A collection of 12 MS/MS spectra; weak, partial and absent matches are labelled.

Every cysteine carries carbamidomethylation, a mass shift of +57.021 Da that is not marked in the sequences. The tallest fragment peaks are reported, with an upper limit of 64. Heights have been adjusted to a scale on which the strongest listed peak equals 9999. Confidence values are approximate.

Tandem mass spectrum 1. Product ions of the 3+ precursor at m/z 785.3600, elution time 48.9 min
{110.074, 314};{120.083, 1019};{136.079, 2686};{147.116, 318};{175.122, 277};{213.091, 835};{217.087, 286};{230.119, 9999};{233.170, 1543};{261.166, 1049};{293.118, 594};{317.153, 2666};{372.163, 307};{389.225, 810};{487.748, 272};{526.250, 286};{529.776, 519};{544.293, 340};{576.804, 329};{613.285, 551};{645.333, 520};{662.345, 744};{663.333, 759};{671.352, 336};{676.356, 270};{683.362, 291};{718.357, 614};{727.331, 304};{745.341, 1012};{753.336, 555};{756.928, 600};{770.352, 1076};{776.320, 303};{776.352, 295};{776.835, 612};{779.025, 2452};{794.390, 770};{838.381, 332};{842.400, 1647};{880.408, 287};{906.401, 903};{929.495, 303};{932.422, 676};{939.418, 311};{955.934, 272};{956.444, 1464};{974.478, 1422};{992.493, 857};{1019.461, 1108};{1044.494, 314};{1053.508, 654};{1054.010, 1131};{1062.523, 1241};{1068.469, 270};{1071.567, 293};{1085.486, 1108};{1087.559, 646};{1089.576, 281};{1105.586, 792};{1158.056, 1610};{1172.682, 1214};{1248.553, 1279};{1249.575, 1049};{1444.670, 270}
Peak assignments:
- b3, 389.225
- b8, 794.390
- b10, 992.493
- b11, 1105.586
- y2-NH3, 213.091
- y12-H2O, 1444.670
- b10-H2O, 974.478
- b11-H2O, 1087.559
- b19-H2O^2, 1053.508
- precursor-H2O^3, 779.025
- imm(H), 110.074
- imm(F), 120.083
- b19-H2O^2 isotope, 1054.010
Peptide: IFQGSFGGPTLYENPHYQSPN via the M+1 peak (prob. 60%)

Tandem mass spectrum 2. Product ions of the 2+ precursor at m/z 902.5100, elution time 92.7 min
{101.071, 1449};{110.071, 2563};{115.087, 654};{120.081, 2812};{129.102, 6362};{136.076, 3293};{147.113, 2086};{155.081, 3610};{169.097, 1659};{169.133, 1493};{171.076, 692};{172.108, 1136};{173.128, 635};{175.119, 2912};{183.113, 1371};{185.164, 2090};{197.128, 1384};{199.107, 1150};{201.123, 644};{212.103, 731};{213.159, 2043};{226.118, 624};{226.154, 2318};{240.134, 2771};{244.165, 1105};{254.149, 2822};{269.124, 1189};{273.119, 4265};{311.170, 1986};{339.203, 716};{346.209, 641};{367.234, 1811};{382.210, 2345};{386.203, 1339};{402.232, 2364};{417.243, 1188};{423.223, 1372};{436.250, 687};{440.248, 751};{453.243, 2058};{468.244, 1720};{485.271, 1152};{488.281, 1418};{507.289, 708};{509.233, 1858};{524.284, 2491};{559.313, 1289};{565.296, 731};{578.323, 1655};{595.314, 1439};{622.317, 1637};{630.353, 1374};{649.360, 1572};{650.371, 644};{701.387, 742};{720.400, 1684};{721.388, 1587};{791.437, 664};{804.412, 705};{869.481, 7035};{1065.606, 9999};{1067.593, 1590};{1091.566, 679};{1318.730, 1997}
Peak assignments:
- y1, 147.113
- y3, 346.209
- y4, 417.243
- y5, 488.281
- y6, 559.313
- y7, 630.353
- y8, 701.387
- y10, 869.481
- y12, 1065.606
- y15, 1318.730
- b2, 213.159
- b5, 485.271
- y1-H2O, 129.102
- b5-NH3, 468.244
- b6-NH3, 565.296
- b7-NH3, 622.317
- b8-H2O, 720.400
- b8-NH3, 721.388
- a2, 185.164
- PAA internal, 240.134
- PGV internal, 254.149
- GNP internal, 269.124
- TGN internal, 273.119
- PAAA internal, 311.170
- VPAA internal, 339.203
- PAAAA internal, 382.210
- PAAAAA internal, 453.243
- PVPAAA internal, 507.289
- imm(Q), 101.071
Peptide: LVTGNPGVPVPAAAAAAAQK via the M+1 peak (prob. 90%)

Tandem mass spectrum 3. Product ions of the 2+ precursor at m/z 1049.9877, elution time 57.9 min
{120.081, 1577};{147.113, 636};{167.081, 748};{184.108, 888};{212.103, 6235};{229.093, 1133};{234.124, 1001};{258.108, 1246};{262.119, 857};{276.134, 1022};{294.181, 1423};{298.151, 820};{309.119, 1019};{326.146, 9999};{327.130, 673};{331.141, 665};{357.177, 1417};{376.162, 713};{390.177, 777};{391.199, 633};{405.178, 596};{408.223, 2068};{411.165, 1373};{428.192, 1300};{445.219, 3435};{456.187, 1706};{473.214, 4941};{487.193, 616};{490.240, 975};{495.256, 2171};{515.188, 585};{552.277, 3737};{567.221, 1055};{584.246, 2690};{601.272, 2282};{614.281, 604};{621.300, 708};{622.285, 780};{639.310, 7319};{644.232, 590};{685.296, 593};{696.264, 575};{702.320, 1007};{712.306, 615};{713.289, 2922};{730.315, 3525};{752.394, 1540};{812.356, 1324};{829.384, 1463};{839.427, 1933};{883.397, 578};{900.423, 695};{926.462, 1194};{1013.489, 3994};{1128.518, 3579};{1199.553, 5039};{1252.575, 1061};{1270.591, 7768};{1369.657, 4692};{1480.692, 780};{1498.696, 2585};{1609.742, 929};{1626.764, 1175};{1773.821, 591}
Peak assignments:
- y1, 147.113
- y2, 294.181
- y3, 408.223
- y4, 495.256
- y5, 552.277
- y6, 639.310
- y7, 752.394
- y8, 839.427
- y9, 926.462
- y10, 1013.489
- y11, 1128.518
- y12, 1199.553
- y13, 1270.591
- y14, 1369.657
- y15, 1498.696
- y16, 1626.764
- y17, 1773.821
- b2, 212.103
- b3, 326.146
- b4, 473.214
- b5, 601.272
- b6, 730.315
- b7, 829.384
- b8, 900.423
- y3-NH3, 391.199
- y6-H2O, 621.300
- y6-NH3, 622.285
- y13-H2O, 1252.575
- y15-H2O, 1480.692
- y16-NH3, 1609.742
- b3-NH3, 309.119
- b4-NH3, 456.187
- b5-NH3, 584.246
- b6-H2O, 712.306
- b6-NH3, 713.289
- b7-NH3, 812.356
- b8-NH3, 883.397
- a2, 184.108
- a3, 298.151
- a4, 445.219
- a6, 702.320
- NN internal, 229.093
- NF-CO internal, 234.124
- QE internal, 258.108
- NF internal, 262.119
- FQ internal, 276.134
- QEV internal, 357.177
- NNF internal, 376.162
- NFQ internal, 390.177
- FQE internal, 405.178
- imm(F), 120.081
Peptide: PNNFQEVAADSSSISGSNFK (prob. 95%)

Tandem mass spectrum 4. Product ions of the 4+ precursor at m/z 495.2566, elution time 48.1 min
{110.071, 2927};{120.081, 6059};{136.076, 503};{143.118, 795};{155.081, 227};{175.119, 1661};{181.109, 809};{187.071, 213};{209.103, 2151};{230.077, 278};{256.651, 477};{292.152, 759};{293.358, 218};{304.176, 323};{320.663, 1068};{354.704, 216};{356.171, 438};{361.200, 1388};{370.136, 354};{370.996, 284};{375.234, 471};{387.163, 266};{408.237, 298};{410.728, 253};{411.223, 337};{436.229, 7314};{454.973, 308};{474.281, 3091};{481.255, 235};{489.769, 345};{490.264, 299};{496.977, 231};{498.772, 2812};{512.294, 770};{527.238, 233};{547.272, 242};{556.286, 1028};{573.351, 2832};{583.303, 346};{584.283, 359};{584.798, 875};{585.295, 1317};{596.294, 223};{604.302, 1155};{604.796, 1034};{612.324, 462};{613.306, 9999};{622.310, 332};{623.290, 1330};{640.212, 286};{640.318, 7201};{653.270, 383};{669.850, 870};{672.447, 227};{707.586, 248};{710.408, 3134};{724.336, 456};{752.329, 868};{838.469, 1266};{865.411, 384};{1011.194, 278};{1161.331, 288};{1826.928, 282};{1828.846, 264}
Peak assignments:
- y1, 175.119
- y2, 361.200
- y3, 474.281
- y4, 573.351
- y5, 710.408
- y6, 838.469
- y8^2, 498.772
- y9^2, 556.286
- y10^2, 584.798
- y11^2, 613.306
- y12^2, 669.850
- b2, 209.103
- b4, 436.229
- b5, 583.303
- b5^2, 292.152
- b6, 640.318
- b6^2, 320.663
- y6-NH3^2, 411.223
- y8-H2O^2, 489.769
- y11-H2O^2, 604.302
- y11-NH3^2, 604.796
- b3-H2O, 304.176
- b6-H2O, 622.310
- b6-NH3, 623.290
- a2, 181.109
- a4, 408.237
- a6, 612.324
- GGD internal, 230.077
- imm(H), 110.071
- imm(F), 120.081
Peptide: HALNFGIGGDGTQHVLWR (prob. 99%)

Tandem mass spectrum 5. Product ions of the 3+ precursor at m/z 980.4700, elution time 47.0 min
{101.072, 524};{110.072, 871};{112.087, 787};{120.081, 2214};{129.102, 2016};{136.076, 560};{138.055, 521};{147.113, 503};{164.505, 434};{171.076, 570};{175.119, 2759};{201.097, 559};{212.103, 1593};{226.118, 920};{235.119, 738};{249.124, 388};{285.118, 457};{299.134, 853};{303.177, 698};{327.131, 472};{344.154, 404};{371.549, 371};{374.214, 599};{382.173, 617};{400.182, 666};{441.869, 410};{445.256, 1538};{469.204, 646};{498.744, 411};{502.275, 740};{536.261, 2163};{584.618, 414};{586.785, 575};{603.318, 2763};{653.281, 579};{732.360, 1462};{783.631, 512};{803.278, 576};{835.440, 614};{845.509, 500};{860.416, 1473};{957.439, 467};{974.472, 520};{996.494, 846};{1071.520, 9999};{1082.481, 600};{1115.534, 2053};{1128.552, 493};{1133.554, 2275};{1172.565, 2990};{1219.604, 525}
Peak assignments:
- y1, 175.119
- y2, 303.177
- y3, 374.214
- y4, 502.275
- y5, 603.318
- y6, 732.360
- y7, 860.416
- y8, 974.472
- y9, 1071.520
- y9^2, 536.261
- y10, 1172.565
- y10^2, 586.785
- b2, 235.119
- b4, 445.256
- b11, 1133.554
- y8-NH3, 957.439
- b11-H2O, 1115.534
- PN internal, 212.103
- PQ internal, 226.118
- FT internal, 249.124
- PSN internal, 299.134
- TPSN internal, 400.182
- PNQE internal, 469.204
- imm(Q), 101.072
- imm(H), 110.072
- imm(R-NH3), 112.087
- imm(F), 120.081
Peptide: HPPLPQTSSSTPSNTSFTPNQETQAQR via the M+1 peak (prob. 90%)

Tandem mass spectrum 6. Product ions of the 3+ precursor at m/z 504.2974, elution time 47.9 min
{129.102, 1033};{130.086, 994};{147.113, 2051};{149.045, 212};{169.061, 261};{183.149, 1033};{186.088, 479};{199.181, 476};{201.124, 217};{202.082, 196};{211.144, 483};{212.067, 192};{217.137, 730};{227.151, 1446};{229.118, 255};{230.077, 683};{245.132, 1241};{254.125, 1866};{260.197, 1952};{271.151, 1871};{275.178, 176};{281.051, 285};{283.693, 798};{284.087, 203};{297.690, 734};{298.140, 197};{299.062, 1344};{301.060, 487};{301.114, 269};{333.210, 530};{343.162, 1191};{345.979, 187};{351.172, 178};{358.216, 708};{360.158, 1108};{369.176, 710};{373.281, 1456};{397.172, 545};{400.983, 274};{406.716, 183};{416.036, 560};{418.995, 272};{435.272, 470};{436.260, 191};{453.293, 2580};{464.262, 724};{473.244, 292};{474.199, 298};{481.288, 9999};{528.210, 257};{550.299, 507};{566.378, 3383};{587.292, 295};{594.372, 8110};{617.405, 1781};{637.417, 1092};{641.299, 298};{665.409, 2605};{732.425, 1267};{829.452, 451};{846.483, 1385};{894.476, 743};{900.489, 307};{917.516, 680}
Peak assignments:
- y1, 147.113
- y2, 260.197
- y3, 373.281
- y5, 617.405
- y7, 846.483
- y8, 917.516
- b2, 271.151
- b4, 481.288
- b5, 594.372
- b5^2, 297.690
- b6, 665.409
- b6^2, 333.210
- b8, 894.476
- y1-H2O, 129.102
- y1-NH3, 130.086
- y7-NH3, 829.452
- y8-NH3, 900.489
- b2-NH3, 254.125
- b4-NH3, 464.262
- a4, 453.293
- a5, 566.378
- a6, 637.417
- PL-CO internal, 183.149
- AN internal, 186.088
- DL-CO internal, 201.124
- ND-CO internal, 202.082
- PL internal, 211.144
- LM-CO internal, 217.137
- DL internal, 229.118
- ND internal, 230.077
- LM internal, 245.132
- AND internal, 301.114
- NDL internal, 343.162
- LML internal, 358.216
- DLM internal, 360.158
- DLML internal, 473.244
- NDLM internal, 474.199
Peptide: NRPLLANDLMLIK (prob. 99%)

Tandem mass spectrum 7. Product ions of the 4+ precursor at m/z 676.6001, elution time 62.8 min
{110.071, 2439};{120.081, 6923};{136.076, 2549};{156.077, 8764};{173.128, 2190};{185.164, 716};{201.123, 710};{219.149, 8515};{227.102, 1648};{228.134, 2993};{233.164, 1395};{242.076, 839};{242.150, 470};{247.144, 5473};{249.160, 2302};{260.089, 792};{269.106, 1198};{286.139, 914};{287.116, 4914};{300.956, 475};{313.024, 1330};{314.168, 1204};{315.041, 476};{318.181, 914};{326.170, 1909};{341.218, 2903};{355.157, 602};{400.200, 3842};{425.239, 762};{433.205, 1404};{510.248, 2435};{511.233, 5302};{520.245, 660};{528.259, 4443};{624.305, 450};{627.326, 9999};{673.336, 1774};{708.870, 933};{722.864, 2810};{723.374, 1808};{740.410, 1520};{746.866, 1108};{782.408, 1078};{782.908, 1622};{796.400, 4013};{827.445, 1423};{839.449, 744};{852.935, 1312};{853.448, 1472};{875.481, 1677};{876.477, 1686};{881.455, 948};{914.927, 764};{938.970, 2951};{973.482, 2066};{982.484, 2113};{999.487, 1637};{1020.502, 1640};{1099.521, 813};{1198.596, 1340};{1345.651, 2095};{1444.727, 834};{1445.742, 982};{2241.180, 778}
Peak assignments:
- y1, 156.077
- y2, 287.116
- y3, 400.200
- y4, 528.259
- y5, 627.326
- y5^2, 314.168
- y6, 740.410
- y7, 827.445
- y9, 999.487
- b2, 247.144
- b3, 318.181
- b4, 433.205
- b5, 520.245
- b9, 1020.502
- b12, 1345.651
- b12^2, 673.336
- b13, 1444.727
- b13^2, 722.864
- b14^2, 796.400
- b15^2, 852.935
- b16^2, 881.455
- b17^2, 938.970
- b18^2, 982.484
- y2-H2O, 269.106
- y4-H2O, 510.248
- y4-NH3, 511.233
- b18-H2O^2, 973.482
- a2, 219.149
- SL-CO internal, 173.128
- SL internal, 201.123
- EP internal, 227.102
- VQ internal, 228.134
- GDS-H2O internal, 242.076
- QL internal, 242.150
- GDS internal, 260.089
- VAD internal, 286.139
- PEV internal, 326.170
- LVQ internal, 341.218
- PEVV internal, 425.239
- imm(H), 110.071
- imm(F), 120.081
- b13 isotope, 1445.742
Peptide: FVADSKDKEPEVVFIGDSLVQLMH (prob. 99%)

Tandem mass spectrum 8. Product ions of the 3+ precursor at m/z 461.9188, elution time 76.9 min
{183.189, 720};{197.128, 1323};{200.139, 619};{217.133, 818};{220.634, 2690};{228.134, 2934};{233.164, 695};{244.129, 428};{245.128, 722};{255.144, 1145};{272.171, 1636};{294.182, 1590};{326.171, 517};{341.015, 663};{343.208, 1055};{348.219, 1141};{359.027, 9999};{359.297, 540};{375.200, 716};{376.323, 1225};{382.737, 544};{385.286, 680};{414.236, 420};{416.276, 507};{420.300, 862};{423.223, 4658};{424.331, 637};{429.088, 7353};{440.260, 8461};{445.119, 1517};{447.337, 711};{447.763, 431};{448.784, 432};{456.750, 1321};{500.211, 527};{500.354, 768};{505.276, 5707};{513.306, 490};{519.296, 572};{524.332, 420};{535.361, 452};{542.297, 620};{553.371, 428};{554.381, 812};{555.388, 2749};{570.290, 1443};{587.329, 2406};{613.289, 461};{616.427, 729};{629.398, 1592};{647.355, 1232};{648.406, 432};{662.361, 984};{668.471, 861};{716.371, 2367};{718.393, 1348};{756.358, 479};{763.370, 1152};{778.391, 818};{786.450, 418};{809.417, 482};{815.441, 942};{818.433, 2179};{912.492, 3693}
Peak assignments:
- y2, 272.171
- y3, 343.208
- y4, 440.260
- y4^2, 220.634
- y5, 587.329
- y6, 716.371
- y7, 815.441
- y8, 912.492
- y8^2, 456.750
- y9^2, 505.276
- b2, 228.134
- b3, 375.200
- y2-NH3, 255.144
- a2, 200.139
- PPV internal, 294.182
- PVE internal, 326.171
- PPVE internal, 423.223
- PPVEF internal, 570.290
Peptide: [Carbamyl]-ALFPPVEFPAPR (prob. 99%)

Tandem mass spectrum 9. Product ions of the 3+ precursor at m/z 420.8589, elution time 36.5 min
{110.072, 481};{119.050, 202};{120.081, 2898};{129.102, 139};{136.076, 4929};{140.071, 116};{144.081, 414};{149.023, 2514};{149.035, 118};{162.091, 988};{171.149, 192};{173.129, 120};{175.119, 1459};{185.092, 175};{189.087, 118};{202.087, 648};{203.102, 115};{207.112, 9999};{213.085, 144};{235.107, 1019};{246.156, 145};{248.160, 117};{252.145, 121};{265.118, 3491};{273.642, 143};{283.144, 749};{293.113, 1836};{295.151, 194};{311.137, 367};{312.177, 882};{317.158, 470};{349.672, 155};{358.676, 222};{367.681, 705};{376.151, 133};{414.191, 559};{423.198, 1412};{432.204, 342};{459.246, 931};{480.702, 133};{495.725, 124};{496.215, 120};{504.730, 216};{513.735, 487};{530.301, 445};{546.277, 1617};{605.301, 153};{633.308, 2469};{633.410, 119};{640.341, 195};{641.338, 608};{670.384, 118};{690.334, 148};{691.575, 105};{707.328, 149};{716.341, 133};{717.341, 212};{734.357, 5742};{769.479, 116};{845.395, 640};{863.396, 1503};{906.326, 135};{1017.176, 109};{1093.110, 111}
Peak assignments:
- y1, 175.119
- y2, 312.177
- y3, 459.246
- y4, 546.277
- y4^2, 273.642
- y5, 633.308
- y5^2, 317.158
- y6, 734.357
- y6^2, 367.681
- y7, 863.396
- y7^2, 432.204
- y8^2, 513.735
- b2, 235.107
- y2-NH3, 295.151
- y6-H2O, 716.341
- y6-H2O^2, 358.676
- y7-H2O, 845.395
- y7-H2O^2, 423.198
- y8-H2O^2, 504.730
- a2, 207.112
- TS internal, 189.087
- YE-CO internal, 265.118
- FY-CO internal, 283.144
- YE internal, 293.113
- FY internal, 311.137
- imm(H), 110.072
- imm(F), 120.081
- imm(Y), 136.076
Peptide: SFYETSSFHR (prob. 99%)

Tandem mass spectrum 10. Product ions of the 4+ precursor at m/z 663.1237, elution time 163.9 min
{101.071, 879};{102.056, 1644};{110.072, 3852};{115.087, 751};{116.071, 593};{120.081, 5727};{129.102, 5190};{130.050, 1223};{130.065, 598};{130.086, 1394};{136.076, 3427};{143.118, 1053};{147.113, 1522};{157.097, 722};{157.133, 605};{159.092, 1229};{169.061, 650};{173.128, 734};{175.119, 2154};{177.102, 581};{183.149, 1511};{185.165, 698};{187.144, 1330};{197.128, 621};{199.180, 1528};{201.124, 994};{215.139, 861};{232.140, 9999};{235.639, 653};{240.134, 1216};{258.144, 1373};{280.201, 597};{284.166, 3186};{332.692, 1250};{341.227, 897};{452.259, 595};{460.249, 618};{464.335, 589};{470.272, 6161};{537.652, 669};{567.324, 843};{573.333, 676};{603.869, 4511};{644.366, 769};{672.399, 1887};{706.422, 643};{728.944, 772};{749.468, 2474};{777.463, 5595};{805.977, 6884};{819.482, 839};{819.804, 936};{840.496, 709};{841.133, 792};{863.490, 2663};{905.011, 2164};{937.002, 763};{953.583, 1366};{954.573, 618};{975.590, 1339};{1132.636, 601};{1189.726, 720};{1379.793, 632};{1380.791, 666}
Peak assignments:
- y1, 175.119
- y2, 232.140
- y4, 460.249
- y5, 573.333
- y6, 644.366
- y9, 953.583
- y11^2, 603.869
- y12^2, 672.399
- y13^2, 728.944
- y14^2, 777.463
- y15^2, 805.977
- y15^3, 537.652
- y11-NH3, 1189.726
- b2-H2O, 169.061
- a1, 102.056
- imm(Q), 101.071
- imm(H), 110.072
Peptide: EGIRPQIMNGPLHPRPLVALLDGR (prob. 90%)

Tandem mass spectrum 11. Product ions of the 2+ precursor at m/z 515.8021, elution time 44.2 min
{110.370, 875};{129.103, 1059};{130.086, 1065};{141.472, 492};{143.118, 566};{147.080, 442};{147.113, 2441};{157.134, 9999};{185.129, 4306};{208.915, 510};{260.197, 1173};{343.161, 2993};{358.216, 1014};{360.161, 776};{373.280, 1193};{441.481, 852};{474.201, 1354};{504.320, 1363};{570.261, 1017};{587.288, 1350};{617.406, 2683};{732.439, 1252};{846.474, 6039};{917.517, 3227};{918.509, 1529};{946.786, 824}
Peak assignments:
- y1, 147.113
- y2, 260.197
- y3, 373.280
- y4, 504.320
- y5, 617.406
- y6, 732.439
- y7, 846.474
- y8, 917.517
- b2, 185.129
- y1-H2O, 129.103
- y1-NH3, 130.086
- a2, 157.134
- NDL internal, 343.161
- LML internal, 358.216
- DLM internal, 360.161
- NDLM internal, 474.201
Peptide: LANDLMLIK (prob. 99%)

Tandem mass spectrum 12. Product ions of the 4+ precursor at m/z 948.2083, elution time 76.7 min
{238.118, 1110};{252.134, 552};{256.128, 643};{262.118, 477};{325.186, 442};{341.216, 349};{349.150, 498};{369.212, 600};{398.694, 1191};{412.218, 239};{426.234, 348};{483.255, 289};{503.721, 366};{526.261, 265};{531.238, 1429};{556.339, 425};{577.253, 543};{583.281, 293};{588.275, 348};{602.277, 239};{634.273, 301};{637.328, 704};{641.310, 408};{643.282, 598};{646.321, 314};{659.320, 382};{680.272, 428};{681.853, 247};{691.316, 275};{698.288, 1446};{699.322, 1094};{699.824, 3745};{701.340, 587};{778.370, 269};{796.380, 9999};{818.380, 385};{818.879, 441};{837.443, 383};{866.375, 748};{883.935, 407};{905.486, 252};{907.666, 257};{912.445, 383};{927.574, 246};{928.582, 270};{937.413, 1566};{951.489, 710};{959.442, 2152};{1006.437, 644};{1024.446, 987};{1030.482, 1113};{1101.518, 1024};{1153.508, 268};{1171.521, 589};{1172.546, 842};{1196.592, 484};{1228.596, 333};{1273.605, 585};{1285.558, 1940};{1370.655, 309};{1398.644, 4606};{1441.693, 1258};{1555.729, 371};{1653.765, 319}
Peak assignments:
- y4, 531.238
- y5, 602.277
- y6, 699.322
- y7, 796.380
- y7^2, 398.694
- y8, 959.442
- y9, 1030.482
- y10, 1101.518
- y11, 1172.546
- y12, 1273.605
- y14, 1441.693
- y15, 1555.729
- y15^2, 778.370
- y25^2, 1196.592
- b7, 698.288
- b9, 866.375
- b10, 937.413
- b11, 1024.446
- b12, 1171.521
- b13, 1285.558
- b13^2, 643.282
- b14, 1398.644
- b14^2, 699.824
- b17, 1653.765
- b18^2, 883.935
- b19^2, 912.445
- b7-H2O, 680.272
- b11-H2O, 1006.437
- b11-H2O^2, 503.721
- b12-H2O, 1153.508
- b12-H2O^2, 577.253
- b13-H2O^2, 634.273
- b14-NH3^2, 691.316
- b17-H2O^2, 818.380
- b17-NH3^2, 818.879
- a14, 1370.655
- GTP-H2O internal, 238.118
- GTP internal, 256.128
- FN internal, 262.118
- NLP internal, 325.186
- SFN internal, 349.150
- LPSA internal, 369.212
- NLPS internal, 412.218
- PSALG internal, 426.234
- PATAAA internal, 483.255
- PAASFN internal, 588.275
- PPAPFM internal, 641.310
Peptide: [Gln->pyro-Glu]-QGFHSGTPAASFNLPSALGSGGPINPATAAAYPPAPFMH (prob. 99%)

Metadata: The sample was prepared from Homo sapiens. Fragmentation: HCD.